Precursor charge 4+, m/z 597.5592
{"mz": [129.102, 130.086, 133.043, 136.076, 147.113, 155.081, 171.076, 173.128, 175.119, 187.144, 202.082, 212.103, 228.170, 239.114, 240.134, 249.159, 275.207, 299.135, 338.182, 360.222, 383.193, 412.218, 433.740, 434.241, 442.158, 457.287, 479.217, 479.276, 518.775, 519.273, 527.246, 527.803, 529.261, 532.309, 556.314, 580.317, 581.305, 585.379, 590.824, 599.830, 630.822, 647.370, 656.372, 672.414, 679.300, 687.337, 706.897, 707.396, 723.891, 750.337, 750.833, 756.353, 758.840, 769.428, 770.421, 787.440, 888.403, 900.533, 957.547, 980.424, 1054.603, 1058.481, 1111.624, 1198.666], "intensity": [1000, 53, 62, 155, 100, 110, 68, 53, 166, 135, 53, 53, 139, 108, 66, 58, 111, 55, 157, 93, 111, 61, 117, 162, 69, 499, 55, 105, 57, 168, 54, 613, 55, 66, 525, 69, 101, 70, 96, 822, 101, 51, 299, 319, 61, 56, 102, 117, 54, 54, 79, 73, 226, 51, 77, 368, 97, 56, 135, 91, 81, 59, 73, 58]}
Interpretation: VKEGN[+0.9840]GTSNSTLSGPGLDSKPGKR - confident
Monoisotopic mass: 2386.2088 Da; Explained intensity: 59%; Bond coverage: 16 of 23; Protein match: Mediator of RNA polymerase II transcription subunit 1 (MED1, Q15648); Location: 972-995; Species: Homo sapiens; Stretches of unproven order: V1-K2, E3-N5, G6-T7, S8-N9, P21-K23
Fragment annotation: 155.081 int. GP; 175.119 y1; 202.082 int. SN; 212.103 int. GPG; 228.170 b2; 299.135 int. SGPG; 383.193 int. PGLD; 457.287 y4; 479.217 b10-H2O(2+); 479.276 y9(2+); 527.803 y10(2+); 529.261 b5; 556.314 y11(2+); 585.379 y5; 590.824 y12-H2O(2+); 599.830 y12(2+); 647.370 y13-H2O(2+); 656.372 y13(2+); 672.414 y6; 687.337 b7; 706.897 y14(2+); 707.396 y14(2+) M+1; 756.353 b8-H2O; 769.428 y7-H2O; 770.421 y7-NH3; 787.440 y7; 888.403 b9; 900.533 y8; 957.547 y9; 1054.603 y10; 1058.481 b11-H2O; 1111.624 y11

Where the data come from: Biological source: Homo sapiens. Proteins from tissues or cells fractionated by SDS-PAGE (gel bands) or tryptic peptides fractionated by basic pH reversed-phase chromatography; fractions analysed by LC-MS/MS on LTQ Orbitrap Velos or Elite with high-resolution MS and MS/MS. Recorded for this sample: clinical group: histologically normal; time: fetal; material: heart; extract: basic reversed-phase peptide fractionation; method: basic reversed-phase fractionation, LTQ Orbitrap Elite; fraction: 12. Digestion was done with trypsin. The peptide ions were fragmented by HCD.